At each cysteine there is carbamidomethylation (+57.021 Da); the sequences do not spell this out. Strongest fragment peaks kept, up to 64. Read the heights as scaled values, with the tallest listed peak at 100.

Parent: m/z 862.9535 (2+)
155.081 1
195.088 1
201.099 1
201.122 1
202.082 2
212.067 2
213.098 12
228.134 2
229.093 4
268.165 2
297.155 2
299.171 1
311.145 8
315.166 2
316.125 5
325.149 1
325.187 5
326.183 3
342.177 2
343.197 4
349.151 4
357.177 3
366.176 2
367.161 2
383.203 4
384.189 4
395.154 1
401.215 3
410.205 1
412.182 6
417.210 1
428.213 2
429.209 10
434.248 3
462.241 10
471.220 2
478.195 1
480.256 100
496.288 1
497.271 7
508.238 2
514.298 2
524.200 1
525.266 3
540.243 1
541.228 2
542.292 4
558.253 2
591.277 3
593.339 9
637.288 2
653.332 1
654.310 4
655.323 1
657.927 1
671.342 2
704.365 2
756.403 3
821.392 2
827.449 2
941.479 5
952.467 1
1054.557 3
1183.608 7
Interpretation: LSNNIEINAYIPGIGH
Confidence: very high
Alternative assignments: none
Modified residues: none; Formula: C77H121N21O24; Error: +1.8 ppm; Protein match: Small ribosomal subunit protein uS12 (rpsL, P0A0G7); Residues: 70-85; Protein's organism: Staphylococcus aureus
Ions assigned: {"PG internal": 155.081, "y2-18": 195.088, "NN-28 internal": 201.099, "b2": 201.122, "SN internal": 202.082, "y2": 213.098, "NI internal": 228.134, "NN internal": 229.093, "IPG internal": 268.165, "b3-18": 297.155, "INA internal": 299.171, "b3": 315.166, "SNN internal": 316.125, "PGIG internal": 325.187, "y3": 326.183, "NNI internal": 342.177, "NAY internal": 349.151, "NIE internal": 357.177, "y4": 383.203, "a4": 401.215, "b4-17": 412.182, "EINA internal": 428.213, "b4": 429.209, "NNIE internal": 471.220, "y5": 480.256, "a5": 514.298, "b5-17": 525.266, "b5": 542.292, "y6": 593.339, "b6-17": 654.310, "y7": 756.403, "y9": 941.479, "b9-17": 952.467, "y10": 1054.557, "y11": 1183.608}

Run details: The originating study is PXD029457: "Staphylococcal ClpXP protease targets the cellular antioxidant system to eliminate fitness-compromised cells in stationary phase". Sampled organism(s): Staphylococcus aureus. Protein cleavage by trypsin. Instrument used: Orbitrap Fusion Lumos.